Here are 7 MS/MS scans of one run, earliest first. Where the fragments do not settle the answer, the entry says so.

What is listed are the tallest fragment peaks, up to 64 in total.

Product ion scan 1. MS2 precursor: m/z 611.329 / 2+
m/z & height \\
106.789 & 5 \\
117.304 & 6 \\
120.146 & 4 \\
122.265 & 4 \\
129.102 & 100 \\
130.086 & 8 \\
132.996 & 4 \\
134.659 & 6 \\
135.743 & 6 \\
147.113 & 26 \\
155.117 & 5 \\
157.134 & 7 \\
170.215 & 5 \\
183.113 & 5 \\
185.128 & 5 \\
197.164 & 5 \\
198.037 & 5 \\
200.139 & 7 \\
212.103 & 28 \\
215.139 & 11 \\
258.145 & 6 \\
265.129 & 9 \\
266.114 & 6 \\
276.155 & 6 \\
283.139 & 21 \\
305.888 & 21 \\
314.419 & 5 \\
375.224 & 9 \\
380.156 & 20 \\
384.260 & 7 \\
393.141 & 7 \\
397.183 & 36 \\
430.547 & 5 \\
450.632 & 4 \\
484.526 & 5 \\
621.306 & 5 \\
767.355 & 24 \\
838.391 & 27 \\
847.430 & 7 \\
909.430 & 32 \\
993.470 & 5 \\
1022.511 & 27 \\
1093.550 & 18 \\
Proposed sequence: KALAAGGYDVEK
Est. probability: 99%
Runners-up: none close
Ions assigned: y1 = 147.113 | y2 = 276.155 | y3 = 375.224 | y7 = 767.355 | y8 = 838.391 | y9 = 909.430 | y10 = 1022.511 | y11 = 1093.550 | b2 = 200.139 | b4 = 384.260 | b9 = 847.430 | y1-H2O = 129.102 | y1-NH3 = 130.086 | y2-H2O = 258.145 | b2-NH3 = 183.113 | int(GGYD) = 393.141

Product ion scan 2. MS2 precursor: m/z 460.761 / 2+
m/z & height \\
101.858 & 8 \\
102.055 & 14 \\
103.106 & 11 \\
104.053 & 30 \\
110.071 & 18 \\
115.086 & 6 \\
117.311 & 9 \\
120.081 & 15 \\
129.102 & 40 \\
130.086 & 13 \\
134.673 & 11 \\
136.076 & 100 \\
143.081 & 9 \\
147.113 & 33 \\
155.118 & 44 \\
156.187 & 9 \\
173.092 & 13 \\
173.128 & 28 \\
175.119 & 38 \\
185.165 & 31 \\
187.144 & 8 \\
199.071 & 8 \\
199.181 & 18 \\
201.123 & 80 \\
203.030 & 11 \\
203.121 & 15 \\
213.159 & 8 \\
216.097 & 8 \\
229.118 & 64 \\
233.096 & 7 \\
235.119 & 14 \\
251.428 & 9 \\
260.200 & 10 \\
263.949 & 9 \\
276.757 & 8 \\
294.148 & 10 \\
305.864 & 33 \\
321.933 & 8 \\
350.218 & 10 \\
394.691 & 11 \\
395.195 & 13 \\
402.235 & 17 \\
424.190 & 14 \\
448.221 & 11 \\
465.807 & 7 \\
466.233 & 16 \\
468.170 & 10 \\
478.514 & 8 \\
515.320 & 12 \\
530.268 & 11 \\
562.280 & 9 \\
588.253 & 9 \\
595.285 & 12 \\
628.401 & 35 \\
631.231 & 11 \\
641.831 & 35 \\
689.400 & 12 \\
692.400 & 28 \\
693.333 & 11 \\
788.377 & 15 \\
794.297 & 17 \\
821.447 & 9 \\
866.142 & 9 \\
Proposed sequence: VEIIATM[Oxidation]K
Est. probability: 99%
Runners-up: none close
Ions assigned: y1 = 147.113 | y2 = 294.148 | y3 = 395.195 | y4 = 466.233 | y6 = 692.400 | y7 = 821.447 | b2 = 229.118 | y1-H2O = 129.102 | y1-NH3 = 130.086 | y4-CH4SO = 402.235 | y4-H2O = 448.221 | y5-CH4SO = 515.320 | y6-CH4SO = 628.401 | a2 = 201.123 | E immonium = 102.055 | M immonium = 104.053

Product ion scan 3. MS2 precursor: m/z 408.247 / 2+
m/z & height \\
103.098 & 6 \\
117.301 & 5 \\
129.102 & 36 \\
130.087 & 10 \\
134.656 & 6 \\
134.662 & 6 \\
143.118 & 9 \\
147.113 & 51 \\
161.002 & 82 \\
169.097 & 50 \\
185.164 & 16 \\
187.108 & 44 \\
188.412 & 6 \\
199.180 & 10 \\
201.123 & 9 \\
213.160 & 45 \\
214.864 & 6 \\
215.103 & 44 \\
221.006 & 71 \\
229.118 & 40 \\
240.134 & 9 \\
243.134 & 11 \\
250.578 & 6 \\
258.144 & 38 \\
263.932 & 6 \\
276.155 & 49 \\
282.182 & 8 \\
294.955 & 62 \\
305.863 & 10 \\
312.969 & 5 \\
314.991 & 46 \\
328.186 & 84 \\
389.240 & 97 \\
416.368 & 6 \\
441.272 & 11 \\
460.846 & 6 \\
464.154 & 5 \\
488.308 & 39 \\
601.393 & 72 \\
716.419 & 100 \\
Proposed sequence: VDLVLEK
Est. probability: 99%
Runners-up: none close
Ions assigned: y1 = 147.113 | y2 = 276.155 | y3 = 389.240 | y4 = 488.308 | y5 = 601.393 | y6 = 716.419 | b2 = 215.103 | b3 = 328.186 | y1-H2O = 129.102 | y1-NH3 = 130.087 | y2-H2O = 258.144 | a2 = 187.108 | int(LV-CO) = 185.164 | int(DL-CO) = 201.123 | int(LV) = 213.160 | int(DL) = 229.118 | int(LE) = 243.134 | int(DLVL) = 441.272

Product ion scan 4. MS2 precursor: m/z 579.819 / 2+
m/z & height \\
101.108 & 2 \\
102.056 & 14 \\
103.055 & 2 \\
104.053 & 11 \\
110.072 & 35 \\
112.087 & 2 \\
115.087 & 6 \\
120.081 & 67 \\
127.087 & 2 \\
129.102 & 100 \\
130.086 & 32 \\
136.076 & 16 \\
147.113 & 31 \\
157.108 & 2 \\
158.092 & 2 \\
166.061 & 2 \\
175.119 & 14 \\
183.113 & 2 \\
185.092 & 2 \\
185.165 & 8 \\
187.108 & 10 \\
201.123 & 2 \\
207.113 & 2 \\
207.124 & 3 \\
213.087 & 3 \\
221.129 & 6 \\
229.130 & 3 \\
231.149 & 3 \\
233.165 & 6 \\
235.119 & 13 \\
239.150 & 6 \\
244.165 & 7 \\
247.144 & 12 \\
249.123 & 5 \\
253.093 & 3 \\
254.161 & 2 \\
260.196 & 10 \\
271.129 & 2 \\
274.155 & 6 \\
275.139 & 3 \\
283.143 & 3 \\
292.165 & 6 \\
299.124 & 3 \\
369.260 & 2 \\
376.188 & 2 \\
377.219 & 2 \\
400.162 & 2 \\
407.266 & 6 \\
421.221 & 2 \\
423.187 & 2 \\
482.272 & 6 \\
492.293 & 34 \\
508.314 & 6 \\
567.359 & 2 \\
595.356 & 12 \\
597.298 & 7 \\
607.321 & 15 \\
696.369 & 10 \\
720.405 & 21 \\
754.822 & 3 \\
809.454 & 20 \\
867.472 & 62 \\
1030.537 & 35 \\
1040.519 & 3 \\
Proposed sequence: KYFIDFVAR
Est. probability: 99%
Runners-up: none close
Ions assigned: y1 = 175.119 | y4 = 492.293 | y5 = 607.321 | y6 = 720.405 | y7 = 867.472 | y8 = 1030.537 | b2 = 292.165 | y1-H2O = 157.108 | y1-NH3 = 158.092 | y2-NH3 = 229.130 | b2-H2O = 274.155 | b2-NH3 = 275.139 | b3-H2O = 421.221 | a1 = 101.108 | int(FID) = 376.188 | R-NH3 immonium = 112.087 | F immonium = 120.081 | Y immonium = 136.076

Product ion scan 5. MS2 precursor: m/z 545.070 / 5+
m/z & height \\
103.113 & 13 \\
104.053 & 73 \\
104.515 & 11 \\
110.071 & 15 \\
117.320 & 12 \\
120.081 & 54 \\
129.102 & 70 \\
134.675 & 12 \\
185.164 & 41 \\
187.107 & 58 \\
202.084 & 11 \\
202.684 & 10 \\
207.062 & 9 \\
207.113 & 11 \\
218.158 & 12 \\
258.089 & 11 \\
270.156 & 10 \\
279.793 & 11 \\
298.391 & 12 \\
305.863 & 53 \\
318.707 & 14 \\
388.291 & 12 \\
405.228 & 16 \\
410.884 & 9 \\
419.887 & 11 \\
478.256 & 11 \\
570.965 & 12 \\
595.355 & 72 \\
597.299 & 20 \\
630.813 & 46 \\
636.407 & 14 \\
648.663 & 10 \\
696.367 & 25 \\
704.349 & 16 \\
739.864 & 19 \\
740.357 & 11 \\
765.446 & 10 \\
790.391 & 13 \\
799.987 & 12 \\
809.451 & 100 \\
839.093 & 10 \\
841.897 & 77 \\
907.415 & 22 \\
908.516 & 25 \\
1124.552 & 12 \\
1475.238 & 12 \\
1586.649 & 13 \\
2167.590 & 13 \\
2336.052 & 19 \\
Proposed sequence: LVRPEVDVMCTAFHDNEETFLKK
Est. probability: 90%
Runners-up: none close
Ions assigned: y3 = 388.291 | y5 = 636.407 | y5²⁺ = 318.707 | y6 = 765.446 | y10²⁺ = 630.813 | y11²⁺ = 704.349 | y12²⁺ = 739.864 | y13²⁺ = 790.391 | y14²⁺ = 841.897 | y15²⁺ = 907.415 | b5 = 595.355 | b7 = 809.451 | b7²⁺ = 405.228 | b8 = 908.516 | y1-H2O = 129.102 | y20-NH3 = 2336.052 | b10-H2O = 1124.552 | a2 = 185.164 | M immonium = 104.053 | H immonium = 110.071 | F immonium = 120.081

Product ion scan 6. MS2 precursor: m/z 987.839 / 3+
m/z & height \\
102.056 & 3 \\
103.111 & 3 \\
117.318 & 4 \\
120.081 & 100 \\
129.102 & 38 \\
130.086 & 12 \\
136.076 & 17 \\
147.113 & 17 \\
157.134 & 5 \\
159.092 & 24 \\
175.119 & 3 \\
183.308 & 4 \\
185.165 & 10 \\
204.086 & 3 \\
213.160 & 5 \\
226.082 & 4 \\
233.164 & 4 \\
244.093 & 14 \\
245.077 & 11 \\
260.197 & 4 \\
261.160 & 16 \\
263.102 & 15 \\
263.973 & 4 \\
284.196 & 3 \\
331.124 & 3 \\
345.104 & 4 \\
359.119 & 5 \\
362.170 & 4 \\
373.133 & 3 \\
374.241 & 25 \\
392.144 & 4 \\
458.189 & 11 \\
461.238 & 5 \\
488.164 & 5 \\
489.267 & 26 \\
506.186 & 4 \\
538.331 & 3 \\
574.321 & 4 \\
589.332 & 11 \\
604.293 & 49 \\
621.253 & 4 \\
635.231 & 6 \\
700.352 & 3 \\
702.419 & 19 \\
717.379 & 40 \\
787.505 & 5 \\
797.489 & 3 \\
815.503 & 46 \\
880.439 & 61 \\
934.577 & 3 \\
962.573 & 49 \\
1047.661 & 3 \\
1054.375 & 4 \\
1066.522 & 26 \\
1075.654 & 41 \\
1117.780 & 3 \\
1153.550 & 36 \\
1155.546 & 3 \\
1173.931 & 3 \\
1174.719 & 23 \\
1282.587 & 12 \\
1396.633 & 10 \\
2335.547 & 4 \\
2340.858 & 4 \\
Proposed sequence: KLEFALLFLVFDENESWYLDDNIK
Est. probability: 99%
Runners-up: none close
Ions assigned: y1 = 147.113 | y2 = 260.197 | y3 = 374.241 | y4 = 489.267 | y5 = 604.293 | y6 = 717.379 | y7 = 880.439 | y8 = 1066.522 | y9 = 1153.550 | y10 = 1282.587 | y11 = 1396.633 | b5 = 589.332 | b6 = 702.419 | b7 = 815.503 | b8 = 962.573 | b9 = 1075.654 | b9²⁺ = 538.331 | b10 = 1174.719 | y1-H2O = 129.102 | y1-NH3 = 130.086 | y6-NH3 = 700.352 | b7-H2O = 797.489 | a7 = 787.505 | a8 = 934.577 | a9 = 1047.661 | int(LV-CO) = 185.165 | int(LV) = 213.160 | int(EN-H2O) = 226.082 | int(LF-CO) = 233.164 | int(EN) = 244.093 | int(DE) = 245.077 | int(LF) = 261.160 | int(FD) = 263.102 | int(NES) = 331.124 | int(DDN) = 345.104 | int(DEN) = 359.119 | int(VFD) = 362.170 | int(ENE) = 373.133 | int(FDE) = 392.144 | int(LDDN) = 458.189 | int(LEFA) = 461.238 | int(DENE) = 488.164 | int(FDEN) = 506.186 | E immonium = 102.056 | F immonium = 120.081 | Y immonium = 136.076 | W immonium = 159.092

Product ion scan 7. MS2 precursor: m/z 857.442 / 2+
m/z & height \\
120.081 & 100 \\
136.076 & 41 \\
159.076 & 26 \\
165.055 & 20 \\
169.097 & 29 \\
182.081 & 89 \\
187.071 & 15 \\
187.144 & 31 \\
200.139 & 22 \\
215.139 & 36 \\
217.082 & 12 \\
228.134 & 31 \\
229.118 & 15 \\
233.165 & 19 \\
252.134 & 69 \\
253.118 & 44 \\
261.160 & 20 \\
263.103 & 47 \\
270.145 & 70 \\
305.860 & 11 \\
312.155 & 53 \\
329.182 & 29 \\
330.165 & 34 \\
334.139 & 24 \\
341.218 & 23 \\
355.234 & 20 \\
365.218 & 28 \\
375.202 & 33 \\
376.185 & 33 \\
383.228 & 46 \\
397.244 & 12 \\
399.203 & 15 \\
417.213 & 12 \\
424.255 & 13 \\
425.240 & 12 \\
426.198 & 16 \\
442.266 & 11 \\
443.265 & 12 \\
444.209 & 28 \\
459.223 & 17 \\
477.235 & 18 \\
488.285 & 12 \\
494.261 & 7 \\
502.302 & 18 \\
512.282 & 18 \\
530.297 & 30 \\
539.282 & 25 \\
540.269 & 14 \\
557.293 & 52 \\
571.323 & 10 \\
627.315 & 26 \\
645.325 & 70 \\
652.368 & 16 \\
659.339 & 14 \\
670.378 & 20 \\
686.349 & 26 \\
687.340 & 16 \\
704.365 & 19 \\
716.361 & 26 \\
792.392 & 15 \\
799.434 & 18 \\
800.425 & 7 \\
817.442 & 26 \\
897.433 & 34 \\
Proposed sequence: none found

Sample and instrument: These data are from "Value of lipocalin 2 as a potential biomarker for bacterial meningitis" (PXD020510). Organism(s): Homo sapiens. Recorded for this sample: material: cerebrospinal fluid. Proteins were subjected to digestion with trypsin. The instrument used was Q Exactive HF.